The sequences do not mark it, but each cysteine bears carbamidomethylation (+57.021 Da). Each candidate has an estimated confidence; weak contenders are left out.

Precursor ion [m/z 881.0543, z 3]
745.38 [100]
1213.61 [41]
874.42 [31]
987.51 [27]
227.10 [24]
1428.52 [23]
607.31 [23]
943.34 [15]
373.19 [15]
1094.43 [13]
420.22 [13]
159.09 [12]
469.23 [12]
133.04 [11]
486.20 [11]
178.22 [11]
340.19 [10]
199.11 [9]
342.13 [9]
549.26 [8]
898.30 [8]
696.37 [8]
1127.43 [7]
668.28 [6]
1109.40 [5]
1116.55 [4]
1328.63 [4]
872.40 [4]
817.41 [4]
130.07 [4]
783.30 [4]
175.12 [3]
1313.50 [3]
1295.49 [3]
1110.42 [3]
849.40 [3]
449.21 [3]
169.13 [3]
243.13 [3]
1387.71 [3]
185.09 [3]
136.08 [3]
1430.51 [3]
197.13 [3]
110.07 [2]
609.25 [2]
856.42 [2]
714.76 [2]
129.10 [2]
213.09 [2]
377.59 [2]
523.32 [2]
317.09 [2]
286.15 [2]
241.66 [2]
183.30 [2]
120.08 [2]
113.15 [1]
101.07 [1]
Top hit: SSCPVHDCPSWDPERLEPVETGS (90%)
Theoretical neutral mass: 2640.1221 Da
Precursor mass error: +7.2 ppm
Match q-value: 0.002
Cleavage: one end was not made by the enzyme
Assignments: {"987.51": "y9", "1116.55": "y10", "1213.61": "y11", "607.31": "y11++", "1328.63": "y12", "668.28": "b6", "783.30": "b7", "943.34": "b8", "1127.43": "b10", "1313.50": "b11", "1428.52": "b12", "714.76": "b12++", "317.09": "b3-H2O", "1109.40": "b10-H2O", "1295.49": "b11-H2O", "340.19": "int(LEP)", "342.13": "int(DPE)", "449.21": "int(PVHD)", "486.20": "int(PSWD)", "110.07": "immonium H", "133.04": "immonium C(cam)", "159.09": "immonium W", "1110.42": "b10-H2O 13C"}

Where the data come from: Experimental condition: run type: standard; material: synthetic tryptic peptide pool. Instrument used: Orbitrap Fusion ETD. Fragmentation used: HCD. The sample consists of synthetic peptides.